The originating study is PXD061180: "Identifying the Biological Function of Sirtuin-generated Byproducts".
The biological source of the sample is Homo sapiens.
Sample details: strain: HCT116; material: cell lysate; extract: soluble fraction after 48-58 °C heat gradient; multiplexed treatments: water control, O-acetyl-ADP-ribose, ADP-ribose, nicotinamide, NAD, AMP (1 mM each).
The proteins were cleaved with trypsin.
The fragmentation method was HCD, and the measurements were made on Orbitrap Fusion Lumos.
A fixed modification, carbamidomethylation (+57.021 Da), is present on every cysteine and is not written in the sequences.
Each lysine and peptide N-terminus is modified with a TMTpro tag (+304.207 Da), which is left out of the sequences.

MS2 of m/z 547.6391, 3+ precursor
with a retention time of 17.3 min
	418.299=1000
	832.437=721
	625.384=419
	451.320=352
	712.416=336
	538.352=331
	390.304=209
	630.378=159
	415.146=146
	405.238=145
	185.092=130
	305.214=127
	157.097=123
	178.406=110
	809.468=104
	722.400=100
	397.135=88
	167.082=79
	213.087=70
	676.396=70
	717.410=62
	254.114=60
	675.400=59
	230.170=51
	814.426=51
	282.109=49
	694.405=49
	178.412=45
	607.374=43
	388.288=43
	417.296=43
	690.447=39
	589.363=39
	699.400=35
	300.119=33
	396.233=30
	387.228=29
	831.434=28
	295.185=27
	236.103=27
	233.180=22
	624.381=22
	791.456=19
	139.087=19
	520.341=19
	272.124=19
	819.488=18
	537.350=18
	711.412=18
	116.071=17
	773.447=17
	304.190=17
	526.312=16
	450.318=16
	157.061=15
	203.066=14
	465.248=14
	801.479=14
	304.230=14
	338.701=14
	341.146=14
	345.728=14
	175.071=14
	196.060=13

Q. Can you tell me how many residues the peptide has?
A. The peptide is 10 residues long.

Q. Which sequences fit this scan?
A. IPDSDPSSSK (99%)

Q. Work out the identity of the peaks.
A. 157.061 int(SS-18), 157.097 int(PS-28), 167.082 int(PS-18), 175.071 int(SS), 185.092 int(PS), 203.066 int(DS), 213.087 int(PD), 254.114 int(PSS-18), 272.124 int(PSS), 282.109 int(PDS-18), 300.119 int(PDS), 304.190 y3-18^2+, 305.214 cleaved tag, 390.304 a1, 396.233 y5-18^2+, 405.238 y5^2+, 415.146 int(PDSD), 418.299 b1, 451.320 y1, 520.341 y2-18, 538.352 y2, 607.374 y3-18, 625.384 y3, 630.378 b3, 694.405 y4-18, 699.400 b4-18, 712.416 y4, 717.410 b4, 791.456 y5-18, 809.468 y5, 814.426 b5-18, 832.437 b5